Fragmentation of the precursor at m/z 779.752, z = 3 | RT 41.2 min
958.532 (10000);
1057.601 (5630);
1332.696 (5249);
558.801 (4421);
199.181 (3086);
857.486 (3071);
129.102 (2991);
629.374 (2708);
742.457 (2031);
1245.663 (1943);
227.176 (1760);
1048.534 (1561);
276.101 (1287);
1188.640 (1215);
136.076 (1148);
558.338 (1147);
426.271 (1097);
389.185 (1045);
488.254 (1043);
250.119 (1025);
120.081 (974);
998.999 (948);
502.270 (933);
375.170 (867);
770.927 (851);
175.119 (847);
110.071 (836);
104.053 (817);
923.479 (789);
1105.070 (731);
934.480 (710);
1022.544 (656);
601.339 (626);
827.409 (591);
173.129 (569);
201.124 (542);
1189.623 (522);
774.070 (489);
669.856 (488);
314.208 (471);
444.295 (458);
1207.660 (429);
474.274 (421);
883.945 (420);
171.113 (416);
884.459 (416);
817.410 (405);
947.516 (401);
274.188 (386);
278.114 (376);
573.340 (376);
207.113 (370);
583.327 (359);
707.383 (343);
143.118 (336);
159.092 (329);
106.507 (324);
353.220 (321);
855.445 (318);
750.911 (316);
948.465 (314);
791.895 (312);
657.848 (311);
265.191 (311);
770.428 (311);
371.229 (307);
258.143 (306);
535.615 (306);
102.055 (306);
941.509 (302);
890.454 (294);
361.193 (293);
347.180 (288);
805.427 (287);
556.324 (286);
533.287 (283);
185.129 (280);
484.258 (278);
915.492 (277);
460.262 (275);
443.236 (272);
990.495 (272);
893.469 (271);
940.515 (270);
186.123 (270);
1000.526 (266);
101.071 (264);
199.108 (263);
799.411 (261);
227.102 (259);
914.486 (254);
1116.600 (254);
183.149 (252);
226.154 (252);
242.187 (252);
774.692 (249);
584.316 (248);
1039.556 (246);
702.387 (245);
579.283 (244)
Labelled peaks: [(102.055, "E immonium"), (104.053, "M immonium"), (120.081, "F immonium"), (175.119, "y1"), (242.187, "b2"), (579.283, "y5"), (669.856, "y12++"), (707.383, "y6"), (774.070, "parent-NH3+++"), (791.895, "y14++"), (827.409, "y15++"), (883.945, "y16++"), (923.479, "y8"), (934.480, "y17++"), (990.495, "y18-NH3++"), (998.999, "y18++"), (1022.544, "y9"), (1048.534, "y19++"), (1105.070, "y20++"), (1207.660, "y11")]
Top candidate: KLVETLAEDMGKVCLKEFGAR
ID confidence: 90%
Elemental formula: C102H173N27O31S2
Share of listed intensity explained: 14%
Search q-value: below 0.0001
Protein match: phosphoglycolate phosphatase (Amuc_1462, B2UL11)
Protein's organism: Akkermansia muciniphila
Observed mass: 2336.234 Da
Order taken from the database: E8-D9, G11-K12, C14-L15, E17-A20
Probable co-eluting peptide: LLSGMVTDIANGIVR (2+), giving b2 227.176, y2 274.188, b3 314.208, b4 371.229, y4 444.295, b5 502.270, y5 558.338, b6 601.339, y6 629.374, b7 702.387, y7 742.457, b8 817.410, y8 857.486, y9 958.532, y10 1057.601, y11 1188.640, y12 1245.663, y13 1332.696

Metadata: Organism(s): Akkermansia muciniphila ATCC BAA-835. Recorded for this sample: strain: MucT (ATCC BAA-835); material: cells; medium: basal medium; treatment: vehicle control; time: 21 h. Peptides were produced with trypsin as the protease. Fragmentation: HCD; instrument: Orbitrap Exploris 480.